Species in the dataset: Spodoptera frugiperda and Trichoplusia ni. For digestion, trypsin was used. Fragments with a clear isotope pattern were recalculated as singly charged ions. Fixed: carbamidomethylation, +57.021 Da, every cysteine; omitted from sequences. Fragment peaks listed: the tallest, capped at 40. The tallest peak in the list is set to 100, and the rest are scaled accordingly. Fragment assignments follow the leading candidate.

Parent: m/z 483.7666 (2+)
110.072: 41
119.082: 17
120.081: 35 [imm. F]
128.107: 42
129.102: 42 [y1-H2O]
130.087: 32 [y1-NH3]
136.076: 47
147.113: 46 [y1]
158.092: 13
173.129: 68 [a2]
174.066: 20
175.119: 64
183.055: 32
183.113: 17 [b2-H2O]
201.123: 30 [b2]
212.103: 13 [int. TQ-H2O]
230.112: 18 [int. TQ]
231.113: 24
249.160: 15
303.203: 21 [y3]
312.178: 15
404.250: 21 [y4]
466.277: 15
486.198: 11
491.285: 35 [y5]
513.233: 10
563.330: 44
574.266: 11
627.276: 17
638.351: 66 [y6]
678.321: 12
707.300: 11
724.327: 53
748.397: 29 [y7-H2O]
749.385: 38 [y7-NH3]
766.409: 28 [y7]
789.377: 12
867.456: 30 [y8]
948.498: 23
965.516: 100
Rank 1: VTQFSTGVK [confident]
Modifications: none
Theoretical neutral mass: 965.5182 Da
Precursor error: +0.5 ppm
Backbone bonds with an ion: 7 of 8
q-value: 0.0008
Neutral mass: 965.519 Da
Residues whose order the peaks leave open: G7-V8